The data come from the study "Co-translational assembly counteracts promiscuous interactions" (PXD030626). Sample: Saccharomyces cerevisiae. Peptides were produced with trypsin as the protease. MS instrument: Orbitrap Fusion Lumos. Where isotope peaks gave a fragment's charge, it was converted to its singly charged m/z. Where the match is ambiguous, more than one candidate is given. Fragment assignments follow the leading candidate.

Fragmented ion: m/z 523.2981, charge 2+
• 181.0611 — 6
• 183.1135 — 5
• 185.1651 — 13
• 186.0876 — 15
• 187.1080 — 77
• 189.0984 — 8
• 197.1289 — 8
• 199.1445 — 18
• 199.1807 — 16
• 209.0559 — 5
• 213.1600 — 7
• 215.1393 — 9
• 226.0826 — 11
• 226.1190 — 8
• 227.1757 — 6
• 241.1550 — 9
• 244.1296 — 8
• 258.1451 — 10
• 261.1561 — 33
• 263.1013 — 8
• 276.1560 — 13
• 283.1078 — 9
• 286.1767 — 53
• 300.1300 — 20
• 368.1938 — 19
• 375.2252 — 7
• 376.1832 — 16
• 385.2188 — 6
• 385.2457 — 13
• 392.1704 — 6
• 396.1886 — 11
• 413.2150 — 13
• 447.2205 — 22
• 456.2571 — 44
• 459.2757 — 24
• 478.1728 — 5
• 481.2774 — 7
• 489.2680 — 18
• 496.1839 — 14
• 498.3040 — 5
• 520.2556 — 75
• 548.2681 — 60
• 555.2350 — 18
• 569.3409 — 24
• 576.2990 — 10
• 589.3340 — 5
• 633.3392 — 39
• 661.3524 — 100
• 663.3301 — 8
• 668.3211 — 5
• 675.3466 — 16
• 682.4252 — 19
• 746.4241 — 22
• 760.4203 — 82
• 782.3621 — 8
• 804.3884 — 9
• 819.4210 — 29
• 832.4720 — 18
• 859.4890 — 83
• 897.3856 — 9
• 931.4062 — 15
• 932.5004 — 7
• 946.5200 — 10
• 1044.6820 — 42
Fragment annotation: 261.1561 is y(2)+, 376.1832 is y(3)+, 447.2205 is y(4)+, 548.2681 is y(5)+, 661.3524 is y(6)+, 760.4203 is y(7)+, 859.4890 is y(8)+, 187.1080 is b(2)+, 286.1767 is b(3)+, 385.2457 is b(4)+, 244.1296 is y(2)-NH3+, 185.1651 is int. VI-CO, 197.1289 is int. IT-H2O, 199.1445 is int. VV, 213.1600 is int. VI, 215.1393 is int. IT
Candidate: SVVVITADNK
Confidence: 0.99
Runners-up: -
Modified residues: none
Monoisotopic mass: 1044.5815 Da
Mass error: +0.1 ppm
Bonds covered: 7 of 9
From protein: U3 small nucleolar RNA-associated protein 4 (UTP4, Q06679)
Order not shown by the fragments: S1-V2, N9-K10